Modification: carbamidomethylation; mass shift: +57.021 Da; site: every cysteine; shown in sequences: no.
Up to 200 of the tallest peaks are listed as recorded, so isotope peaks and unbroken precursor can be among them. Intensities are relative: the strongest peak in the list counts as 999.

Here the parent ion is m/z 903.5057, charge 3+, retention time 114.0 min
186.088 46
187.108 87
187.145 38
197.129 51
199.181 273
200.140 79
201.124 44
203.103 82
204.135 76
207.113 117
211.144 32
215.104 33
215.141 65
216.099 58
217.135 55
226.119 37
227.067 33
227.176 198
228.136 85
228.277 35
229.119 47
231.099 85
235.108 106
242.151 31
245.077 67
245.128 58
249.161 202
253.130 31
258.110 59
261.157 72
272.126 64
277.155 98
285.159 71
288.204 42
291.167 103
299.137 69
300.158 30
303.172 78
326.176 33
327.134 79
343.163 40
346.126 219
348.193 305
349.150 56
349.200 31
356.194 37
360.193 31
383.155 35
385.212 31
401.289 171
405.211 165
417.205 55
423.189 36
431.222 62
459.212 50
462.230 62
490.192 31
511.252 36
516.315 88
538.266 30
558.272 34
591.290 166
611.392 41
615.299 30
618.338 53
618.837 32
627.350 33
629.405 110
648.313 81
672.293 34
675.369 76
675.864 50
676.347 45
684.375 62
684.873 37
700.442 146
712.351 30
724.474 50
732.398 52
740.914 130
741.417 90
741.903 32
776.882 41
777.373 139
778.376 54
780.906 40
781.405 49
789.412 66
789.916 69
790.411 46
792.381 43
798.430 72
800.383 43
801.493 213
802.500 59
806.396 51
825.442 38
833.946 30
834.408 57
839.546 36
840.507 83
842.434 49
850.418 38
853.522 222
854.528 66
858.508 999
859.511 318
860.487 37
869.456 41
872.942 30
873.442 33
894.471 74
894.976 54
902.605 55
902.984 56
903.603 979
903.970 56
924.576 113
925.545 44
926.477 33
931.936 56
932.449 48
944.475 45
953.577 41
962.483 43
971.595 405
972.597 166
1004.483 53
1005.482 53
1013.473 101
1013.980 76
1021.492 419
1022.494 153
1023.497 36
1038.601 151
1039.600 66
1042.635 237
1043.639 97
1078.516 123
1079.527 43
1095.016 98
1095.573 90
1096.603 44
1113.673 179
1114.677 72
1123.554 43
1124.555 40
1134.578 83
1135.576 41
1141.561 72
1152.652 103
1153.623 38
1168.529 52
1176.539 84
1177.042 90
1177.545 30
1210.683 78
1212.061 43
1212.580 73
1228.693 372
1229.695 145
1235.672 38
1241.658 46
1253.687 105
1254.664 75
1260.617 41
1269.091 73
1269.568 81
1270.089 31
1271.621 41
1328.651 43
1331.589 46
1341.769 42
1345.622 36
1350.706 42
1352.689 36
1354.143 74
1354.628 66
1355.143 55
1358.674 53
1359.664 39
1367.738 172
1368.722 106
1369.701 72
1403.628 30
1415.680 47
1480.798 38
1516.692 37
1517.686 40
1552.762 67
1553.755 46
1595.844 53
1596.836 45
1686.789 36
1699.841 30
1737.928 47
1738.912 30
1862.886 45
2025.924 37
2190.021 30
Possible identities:
#1 IIIDRLEANGGTNIDAALGTAIDLIR (confidence 99%)
Modified residues: none
Bond coverage: 19 of 25
Ions assigned: 186.09 is internal AN; 199.18 is a2; 200.14 is internal NI-CO; 201.12 is internal ID-CO; 216.10 is internal TN; 227.18 is b2; 228.14 is internal NI; 229.12 is internal ID; 242.15 is internal ALG; 258.11 is internal DAA; 288.20 is y2; 300.16 is internal IDA; 343.16 is internal NID; 401.29 is y3; 516.32 is y4; 611.39 is b5; 618.34 is b12-H2O 2+; 618.84 is b12-H2O 2+ 13C; 627.35 is b12 2+; 629.41 is y5; 675.37 is b13-H2O 2+; 684.38 is b13 2+; 684.87 is b13 2+ 13C; 700.44 is y6; 724.47 is b6; 732.40 is b14-NH3 2+; 740.91 is b14 2+; 741.42 is b14 2+ 13C; 789.41 is b15-H2O 2+; 789.92 is b15-H2O 2+ 13C; 790.41 is b15-H2O 2+ 13C2; 798.43 is b15 2+; 801.49 is y7; 802.50 is y7 13C; 825.44 is b16-NH3 2+; 833.95 is b16 2+; 840.51 is y8-H2O; 853.52 is b7; 854.53 is b7 13C; 858.51 is y8; 859.51 is y8 13C; 869.46 is b17 2+; 953.58 is y9-H2O; 971.60 is y9; 972.60 is y9 13C; 1038.60 is b9; 1039.60 is b9 13C; 1042.64 is y10; 1043.64 is y10 13C; 1113.67 is y11; 1114.68 is y11 13C; 1152.65 is b11; 1210.68 is y12-H2O; 1228.69 is y12; 1229.70 is y12 13C; 1235.67 is b12-H2O; 1241.66 is y24 2+; 1253.69 is b12; 1341.77 is y13; 1350.71 is b13-NH3; 1367.74 is b13; 1480.80 is b14; 1595.84 is b15; 1596.84 is b15 13C; 1737.93 is b17

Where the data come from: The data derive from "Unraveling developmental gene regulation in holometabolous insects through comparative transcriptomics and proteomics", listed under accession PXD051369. The biological material was derived from Bombyx mori. Conditions of this sample: material: whole animal; time: pupa, day 3 post-pupation; stage: pupa. Digestion enzyme: trypsin. Instrument and fragmentation method: Orbitrap Exploris 480, HCD.